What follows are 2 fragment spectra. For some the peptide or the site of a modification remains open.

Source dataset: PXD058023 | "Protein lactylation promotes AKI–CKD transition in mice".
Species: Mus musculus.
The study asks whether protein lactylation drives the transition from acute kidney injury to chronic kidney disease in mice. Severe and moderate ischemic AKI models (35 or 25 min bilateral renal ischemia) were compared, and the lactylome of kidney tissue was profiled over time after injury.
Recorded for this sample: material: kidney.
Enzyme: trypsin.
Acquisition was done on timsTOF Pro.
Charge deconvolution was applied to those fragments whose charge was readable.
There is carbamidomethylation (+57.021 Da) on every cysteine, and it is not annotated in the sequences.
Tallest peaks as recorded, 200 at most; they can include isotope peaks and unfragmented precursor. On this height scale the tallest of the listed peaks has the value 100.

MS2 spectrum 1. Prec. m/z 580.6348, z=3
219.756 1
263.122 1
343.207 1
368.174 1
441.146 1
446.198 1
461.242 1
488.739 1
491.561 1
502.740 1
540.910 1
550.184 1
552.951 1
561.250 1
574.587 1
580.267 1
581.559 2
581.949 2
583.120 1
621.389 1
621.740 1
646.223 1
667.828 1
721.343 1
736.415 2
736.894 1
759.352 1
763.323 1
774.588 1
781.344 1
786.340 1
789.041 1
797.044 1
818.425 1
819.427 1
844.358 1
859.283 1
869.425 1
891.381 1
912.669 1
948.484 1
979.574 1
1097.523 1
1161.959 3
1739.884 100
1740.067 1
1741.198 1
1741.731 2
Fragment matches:
mz,ion
621.389,y4
736.415,y5 +D
763.323,b6
891.381,b7 +Q
446.198,b7^2
502.740,b8^2 +I
1739.884,prec
Matches: {"PDRPCHQIDLFK(+86.04)K": "very low", "PDRPCHQIDLFKK(+86.04)": "very low"}
Positional isomers that this scan does not fully resolve.

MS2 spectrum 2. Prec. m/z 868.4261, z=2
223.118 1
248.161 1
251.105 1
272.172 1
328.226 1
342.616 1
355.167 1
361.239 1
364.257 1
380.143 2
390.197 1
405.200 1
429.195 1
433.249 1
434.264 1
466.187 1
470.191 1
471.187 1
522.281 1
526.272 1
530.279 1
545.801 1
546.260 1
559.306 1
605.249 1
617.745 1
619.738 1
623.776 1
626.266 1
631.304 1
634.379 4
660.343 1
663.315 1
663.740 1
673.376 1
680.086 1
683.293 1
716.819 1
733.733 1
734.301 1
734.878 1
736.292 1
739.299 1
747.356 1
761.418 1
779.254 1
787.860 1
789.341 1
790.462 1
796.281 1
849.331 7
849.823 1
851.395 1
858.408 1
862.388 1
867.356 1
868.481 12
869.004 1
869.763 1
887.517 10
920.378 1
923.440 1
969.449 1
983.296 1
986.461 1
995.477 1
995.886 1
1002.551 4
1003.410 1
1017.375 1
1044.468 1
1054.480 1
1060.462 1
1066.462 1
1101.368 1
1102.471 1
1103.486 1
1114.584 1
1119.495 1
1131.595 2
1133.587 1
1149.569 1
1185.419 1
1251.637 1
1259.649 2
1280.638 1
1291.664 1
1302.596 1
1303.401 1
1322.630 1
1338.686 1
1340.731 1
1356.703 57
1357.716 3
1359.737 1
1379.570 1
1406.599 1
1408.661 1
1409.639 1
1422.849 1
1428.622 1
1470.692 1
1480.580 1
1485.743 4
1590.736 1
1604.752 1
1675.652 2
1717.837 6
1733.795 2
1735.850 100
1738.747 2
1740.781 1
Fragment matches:
mz,ion
248.161,y2 +TK
434.264,y4 +SV
634.379,y5 +K(+72.02)
790.462,y7 +GV
887.517,y8 +P
1002.551,y9 +D
1131.595,y10 +E
1259.649,y11 +Q
1356.703,y12 +P
1485.743,y13 +E
251.105,b2 +SY
380.143,b3 +E
734.301,b6 +PQE
849.331,b7 +D
1003.410,b9 +PG
1102.471,b10 +V
1302.596,b11 +K(+72.02)
1338.686,y12-H2O
1470.692,b13-H2O
1735.850,prec
470.191,int(PQED)
1357.716,y12 iso1
Matches: {"SYEPQEDPGVK(+72.02)SVTK": "high", "SYEPQEDPGVKSVTK(+72.02)": "very low"}
Positional isomers that this scan does not fully resolve.
Formula: C75H118N18O29
Monoisotopic mass: 1734.8312 Da
Error: +3.7 ppm
Backbone bonds with an ion: 11 of 14
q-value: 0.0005
From protein: Transaldolase (Taldo1, Q93092)
Species: Mus musculus